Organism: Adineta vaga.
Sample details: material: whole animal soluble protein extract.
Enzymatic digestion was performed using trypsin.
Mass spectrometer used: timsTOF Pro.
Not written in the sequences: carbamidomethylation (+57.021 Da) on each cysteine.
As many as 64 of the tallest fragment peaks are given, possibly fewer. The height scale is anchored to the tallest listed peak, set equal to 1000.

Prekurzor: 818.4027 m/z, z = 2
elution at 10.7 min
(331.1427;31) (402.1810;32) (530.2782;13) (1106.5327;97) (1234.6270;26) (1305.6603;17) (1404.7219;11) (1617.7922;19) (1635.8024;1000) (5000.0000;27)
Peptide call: ACVAKPGSSLSSSEQK (confidence 90%)
PTMs: only the fixed ones
Theoretical neutral mass: 1634.7934 Da
Mass error: -1.6 ppm
Share of listed intensity explained: 96%
Observed mass: 1634.791 Da
Order taken from the database: A1-C2, P6-K16
Assigned peaks: 1635.8024 = precursor; 1106.5327 = y11; 402.1810 = b4; 331.1427 = b3; 1234.6270 = y12; 1305.6603 = y13; 530.2782 = b5; 1404.7219 = y14